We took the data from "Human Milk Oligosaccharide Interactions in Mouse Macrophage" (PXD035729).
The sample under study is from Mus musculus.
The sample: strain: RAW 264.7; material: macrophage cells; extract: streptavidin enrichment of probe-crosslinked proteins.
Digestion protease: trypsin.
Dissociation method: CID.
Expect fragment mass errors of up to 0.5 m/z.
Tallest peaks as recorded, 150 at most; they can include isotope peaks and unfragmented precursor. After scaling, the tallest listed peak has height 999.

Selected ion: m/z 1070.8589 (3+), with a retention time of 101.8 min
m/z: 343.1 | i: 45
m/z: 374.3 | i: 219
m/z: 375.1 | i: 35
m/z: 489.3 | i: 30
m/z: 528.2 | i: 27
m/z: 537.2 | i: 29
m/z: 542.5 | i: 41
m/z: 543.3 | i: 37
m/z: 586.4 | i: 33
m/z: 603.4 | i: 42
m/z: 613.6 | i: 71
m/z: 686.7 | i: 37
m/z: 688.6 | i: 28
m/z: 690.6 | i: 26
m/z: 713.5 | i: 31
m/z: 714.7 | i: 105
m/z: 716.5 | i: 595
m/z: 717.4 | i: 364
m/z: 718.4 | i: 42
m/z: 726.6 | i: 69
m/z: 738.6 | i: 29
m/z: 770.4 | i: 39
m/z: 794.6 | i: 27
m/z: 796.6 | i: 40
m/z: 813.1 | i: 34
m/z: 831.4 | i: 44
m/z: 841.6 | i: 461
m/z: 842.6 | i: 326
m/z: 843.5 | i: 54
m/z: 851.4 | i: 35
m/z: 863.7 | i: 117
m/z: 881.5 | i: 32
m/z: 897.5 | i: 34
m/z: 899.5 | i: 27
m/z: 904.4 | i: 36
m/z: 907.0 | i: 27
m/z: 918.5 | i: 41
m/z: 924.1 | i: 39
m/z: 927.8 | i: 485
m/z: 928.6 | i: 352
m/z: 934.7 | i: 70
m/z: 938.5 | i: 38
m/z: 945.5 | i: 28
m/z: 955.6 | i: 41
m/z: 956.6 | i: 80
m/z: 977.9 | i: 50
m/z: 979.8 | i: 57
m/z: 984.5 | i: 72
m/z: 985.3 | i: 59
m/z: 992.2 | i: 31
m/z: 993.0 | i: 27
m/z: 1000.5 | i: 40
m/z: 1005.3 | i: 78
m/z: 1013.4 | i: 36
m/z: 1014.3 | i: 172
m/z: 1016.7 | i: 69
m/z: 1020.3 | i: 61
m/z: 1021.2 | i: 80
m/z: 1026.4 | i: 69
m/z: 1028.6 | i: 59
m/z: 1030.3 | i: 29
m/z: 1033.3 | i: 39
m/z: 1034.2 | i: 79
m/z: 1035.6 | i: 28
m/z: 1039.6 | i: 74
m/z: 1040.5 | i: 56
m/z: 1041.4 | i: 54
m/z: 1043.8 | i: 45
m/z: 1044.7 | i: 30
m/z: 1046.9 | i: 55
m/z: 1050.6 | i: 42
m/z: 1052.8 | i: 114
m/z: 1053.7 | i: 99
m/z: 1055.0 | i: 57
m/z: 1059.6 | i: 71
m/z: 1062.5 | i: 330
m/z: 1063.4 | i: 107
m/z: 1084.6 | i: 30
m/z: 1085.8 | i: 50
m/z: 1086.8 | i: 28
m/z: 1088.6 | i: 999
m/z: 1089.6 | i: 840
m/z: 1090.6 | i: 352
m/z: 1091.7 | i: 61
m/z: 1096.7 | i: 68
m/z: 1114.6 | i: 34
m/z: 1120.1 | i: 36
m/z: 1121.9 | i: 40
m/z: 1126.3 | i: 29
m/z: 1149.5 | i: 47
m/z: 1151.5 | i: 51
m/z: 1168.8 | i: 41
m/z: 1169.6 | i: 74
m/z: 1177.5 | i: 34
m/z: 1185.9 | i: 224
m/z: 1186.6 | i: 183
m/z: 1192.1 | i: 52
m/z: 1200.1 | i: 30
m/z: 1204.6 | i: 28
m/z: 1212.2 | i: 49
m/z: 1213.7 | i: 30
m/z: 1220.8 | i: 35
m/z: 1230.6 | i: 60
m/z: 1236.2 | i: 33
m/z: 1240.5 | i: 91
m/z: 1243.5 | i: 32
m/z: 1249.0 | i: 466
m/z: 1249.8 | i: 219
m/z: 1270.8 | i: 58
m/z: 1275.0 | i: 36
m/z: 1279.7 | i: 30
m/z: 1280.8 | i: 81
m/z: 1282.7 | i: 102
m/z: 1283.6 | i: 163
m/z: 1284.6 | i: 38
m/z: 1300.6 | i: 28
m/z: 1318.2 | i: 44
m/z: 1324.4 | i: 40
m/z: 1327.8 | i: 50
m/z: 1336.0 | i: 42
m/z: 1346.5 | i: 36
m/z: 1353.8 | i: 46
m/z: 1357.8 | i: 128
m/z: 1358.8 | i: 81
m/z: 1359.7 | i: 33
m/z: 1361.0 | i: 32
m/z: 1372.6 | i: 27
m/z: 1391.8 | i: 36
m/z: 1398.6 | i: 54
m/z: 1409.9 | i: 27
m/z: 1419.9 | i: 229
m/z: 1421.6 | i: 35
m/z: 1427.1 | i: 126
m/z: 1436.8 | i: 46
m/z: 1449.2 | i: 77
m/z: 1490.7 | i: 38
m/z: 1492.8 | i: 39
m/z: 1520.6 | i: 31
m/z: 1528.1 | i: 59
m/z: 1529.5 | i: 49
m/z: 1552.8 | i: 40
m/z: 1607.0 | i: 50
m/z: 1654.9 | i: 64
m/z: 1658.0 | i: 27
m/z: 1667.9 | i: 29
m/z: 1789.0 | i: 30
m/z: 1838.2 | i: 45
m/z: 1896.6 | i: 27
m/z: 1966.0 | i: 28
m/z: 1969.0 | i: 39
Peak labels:
y4: 374.3
y4 isotope: 375.1
y5: 489.3
b3: 542.5
y7: 603.4
y8: 716.5
y8 isotope: 717.4
b5: 726.6
y9: 831.4
b6: 841.6
b16^2+: 927.8
b7: 955.6
y22^2+: 1028.6
b19^2+: 1062.5
y12: 1088.6
y12 isotope: 1089.6
y25^2+: 1185.9
y13-17: 1186.6
y15: 1357.8
y15 isotope: 1358.8
Assignment: [TMT6plex]-LQAALDNEAGGRPAMEPGN[Deamidated]GSLDLGGDAAGR
Probability correct: 0.70
Other contenders: [TMT6plex]-LQAALDN[Deamidated]EAGGRPAMEPGNGSLDLGGDAAGR - 0.25
From protein: Heterogeneous nuclear ribonucleoprotein U (Hnrnpu, Q8VEK3); Neutral mass: 3209.555 Da